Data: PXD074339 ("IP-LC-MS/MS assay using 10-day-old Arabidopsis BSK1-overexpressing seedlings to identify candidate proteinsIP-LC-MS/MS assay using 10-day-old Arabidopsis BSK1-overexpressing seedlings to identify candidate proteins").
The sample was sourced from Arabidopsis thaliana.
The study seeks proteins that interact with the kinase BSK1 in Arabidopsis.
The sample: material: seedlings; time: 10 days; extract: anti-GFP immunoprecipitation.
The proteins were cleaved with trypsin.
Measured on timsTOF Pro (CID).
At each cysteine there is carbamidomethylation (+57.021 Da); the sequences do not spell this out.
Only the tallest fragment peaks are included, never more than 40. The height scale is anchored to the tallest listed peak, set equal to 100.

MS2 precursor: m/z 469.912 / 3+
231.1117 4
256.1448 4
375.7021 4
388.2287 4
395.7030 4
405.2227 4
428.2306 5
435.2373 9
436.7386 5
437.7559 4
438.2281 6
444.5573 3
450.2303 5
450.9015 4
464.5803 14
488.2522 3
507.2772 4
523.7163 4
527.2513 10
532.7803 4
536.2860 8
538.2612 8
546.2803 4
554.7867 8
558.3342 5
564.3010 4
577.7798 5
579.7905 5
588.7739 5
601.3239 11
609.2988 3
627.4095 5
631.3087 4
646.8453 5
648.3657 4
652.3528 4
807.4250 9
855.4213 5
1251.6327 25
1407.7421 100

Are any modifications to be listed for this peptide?
The answer is no.

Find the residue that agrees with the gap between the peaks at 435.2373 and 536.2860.
The observed gap, 101.0487, agrees with the residue mass of threonine (T), 101.0477.

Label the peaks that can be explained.
1407.7421 p, 1251.6327 y10, 601.3239 b5, 527.2513 y8^2, 807.4250 y6, 435.2373 y3, 536.2860 y4, 855.4213 b7-NH3, 436.7386 b7^2, 395.7030 y6-NH3^2

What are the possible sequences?
RVVMDRDTYPR
Assignment confidence: 0.99

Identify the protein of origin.
H/ACA ribonucleoprotein complex subunit 4 (CBF5, Q9LD90), residues 359 to 369; number of other genes with the same peptide: 3.

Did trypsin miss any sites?
missed=2; after R1 and R6.

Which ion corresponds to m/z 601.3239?
The peak at m/z 601.3239 is assigned to b5, which represents the first 5 residues (RVVMD), charge 1+.

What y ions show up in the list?
y3, y4, y6, y8 and y10.